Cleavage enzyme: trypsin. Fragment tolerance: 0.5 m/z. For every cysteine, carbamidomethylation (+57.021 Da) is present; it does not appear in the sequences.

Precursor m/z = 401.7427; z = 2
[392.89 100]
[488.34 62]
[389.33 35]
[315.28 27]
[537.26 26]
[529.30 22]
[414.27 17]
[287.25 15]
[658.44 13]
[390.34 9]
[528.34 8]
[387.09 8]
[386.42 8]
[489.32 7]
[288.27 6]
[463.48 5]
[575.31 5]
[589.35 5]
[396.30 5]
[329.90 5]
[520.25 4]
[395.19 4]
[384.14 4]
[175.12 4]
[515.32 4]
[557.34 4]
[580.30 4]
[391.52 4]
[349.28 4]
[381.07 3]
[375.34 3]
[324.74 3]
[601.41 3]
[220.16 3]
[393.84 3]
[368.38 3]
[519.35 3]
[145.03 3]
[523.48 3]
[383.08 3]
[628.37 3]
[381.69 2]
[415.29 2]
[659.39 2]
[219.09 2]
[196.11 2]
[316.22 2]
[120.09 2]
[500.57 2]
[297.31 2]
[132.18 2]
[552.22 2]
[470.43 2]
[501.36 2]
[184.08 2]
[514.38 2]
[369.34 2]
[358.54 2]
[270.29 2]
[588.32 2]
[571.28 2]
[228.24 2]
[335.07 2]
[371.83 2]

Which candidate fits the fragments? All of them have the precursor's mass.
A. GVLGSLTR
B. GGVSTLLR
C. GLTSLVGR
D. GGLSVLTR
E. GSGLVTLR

Which one? E, GSGLVTLR.

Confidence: high
Peak labels: b_2 at 145.03, y_1 at 175.12, a_4 at 287.25, y_2 at 288.27, b_4 at 315.28, y_3 at 389.33, y_3 M+1 at 390.34, precursor-H2O²⁺ at 392.89, b_5-H2O at 396.30, b_5 at 414.27, b_5 M+1 at 415.29, y_4 at 488.34, y_4 M+1 at 489.32, b_6 at 515.32, y_5 at 601.41, b_7 at 628.37, y_6 at 658.44, y_6 M+1 at 659.39